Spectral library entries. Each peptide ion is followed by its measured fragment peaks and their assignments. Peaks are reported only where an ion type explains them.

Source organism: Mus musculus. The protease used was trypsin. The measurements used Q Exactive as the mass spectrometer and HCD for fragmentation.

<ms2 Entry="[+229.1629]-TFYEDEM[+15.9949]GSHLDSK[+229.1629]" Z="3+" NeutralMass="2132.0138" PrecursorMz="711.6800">
<mz>102.055 110.072 136.076 197.103 223.156 225.099 230.170 245.077 251.150 303.223 331.218 376.276 414.743 450.292 463.308 478.288 578.335 613.357 641.351 691.419 770.393 828.478 885.420 986.467 1014.463 1097.499 1154.523 1241.555</mz>
<rel_int>6.5 93.5 9.1 5.6 10.8 7.3 60.7 4.6 12.2 7.0 16.2 24.4 14.5 6.3 100.0 17.2 63.5 5.4 15.1 46.1 14.2 8.9 41.4 5.9 16.8 5.1 5.3 7.6</rel_int>
<assignment>"imm. E" "imm. H" "imm. Y" "internal SH-CO" "y2-H2O(2+)" "internal SH" "whole tag" "internal ED" "internal HL" "a1" "b1" "y1" "y5(2+)" "a2" "y2" "b2" "y3" "a3" "b3" "y4" "b4" "y5" "b5" "a6" "b6" "b7-CH4SO" "b8-CH4SO" "b9-CH4SO"</assignment>
</ms2>
Est. probability: 0.99

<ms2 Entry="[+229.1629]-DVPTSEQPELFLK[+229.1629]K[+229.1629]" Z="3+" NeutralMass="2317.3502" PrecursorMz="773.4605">
<mz>102.056 199.072 199.108 217.082 227.103 230.171 340.187 345.142 345.198 376.276 416.272 444.267 497.349 543.243 553.889 642.364 666.938 667.438 711.389 722.456 722.955 729.399 733.535 846.620 858.442 938.055 938.555 986.501 993.690 1106.781 1332.869</mz>
<rel_int>5.8 5.0 7.8 5.9 13.0 57.5 4.4 4.6 100.0 25.4 32.1 55.9 7.8 5.2 10.0 8.7 20.5 23.1 6.0 6.0 6.4 8.1 14.1 11.9 13.0 6.0 8.7 17.3 10.7 4.3 13.5</rel_int>
<assignment>"imm. E" "internal SE-H2O" "internal PT" "internal SE" "internal PE" "whole tag" "internal PEL" "internal SEQ" "b1" "y1" "a2" "b2" "y4(2+)" "internal PTSEQ" "y5(2+)" "b4" "y7(2+)" "y7(2+) 13C" "b5-H2O" "y8-NH3(2+)" "y8-NH3(2+) 13C" "b5" "y2" "y3" "b6" "y12(2+)" "y12(2+) 13C" "b7" "y4" "y5" "y7"</assignment>
</ms2>
Est. probability: 0.99

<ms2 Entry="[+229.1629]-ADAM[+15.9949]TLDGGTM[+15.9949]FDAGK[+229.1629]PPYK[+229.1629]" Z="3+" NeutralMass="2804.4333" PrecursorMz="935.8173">
<mz>230.170 273.213 301.208 318.700 367.227 376.276 388.240 415.286 416.235 486.324 487.272 539.340 570.308 574.366 609.885 634.309 636.392 671.355 733.445 784.441 899.467</mz>
<rel_int>94.9 13.8 13.0 4.4 5.2 26.3 9.0 5.3 45.4 12.9 14.1 9.1 7.6 4.3 34.3 5.0 25.4 8.8 100.0 5.3 25.5</rel_int>
<assignment>"whole tag" "a1" "b1" "y3(2+)" "y4(2+)" "y1" "a2" "internal GK[+229.1629]" "b2" "internal AGK[+229.1629]" "b3" "y2" "b4-CH4SO" "y6(2+)" "y7(2+)" "b4" "y3" "b5-CH4SO" "y4" "b6-CH4SO" "b7-CH4SO"</assignment>
</ms2>
Est. probability: 0.99

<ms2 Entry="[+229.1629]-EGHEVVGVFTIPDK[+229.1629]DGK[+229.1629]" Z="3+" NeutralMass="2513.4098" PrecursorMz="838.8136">
<mz>110.072 120.081 230.171 277.151 331.219 341.672 359.213 376.276 391.206 416.234 433.298 440.742 453.295 469.252 518.785 525.300 553.294 559.337 682.336 685.371 781.405 880.472 905.586 937.497 1036.560 1117.664</mz>
<rel_int>43.3 15.8 100.0 10.7 9.9 41.7 18.4 52.6 26.9 11.3 55.2 16.8 31.7 51.4 10.1 11.2 20.8 31.8 32.9 11.1 21.0 21.1 10.2 13.5 8.9 33.0</rel_int>
<assignment>"imm. H" "imm. F" "whole tag" "b3(2+)" "a1" "b4(2+)" "b1" "y1" "b5(2+)" "b2" "y2" "b6(2+)" "y4(2+)" "b7(2+)" "b8(2+)" "a3" "b3" "y6(2+)" "b4" "internal PDK[+229.1629]D" "b5" "b6" "y4" "b7" "b8" "y6"</assignment>
</ms2>
Est. probability: 0.99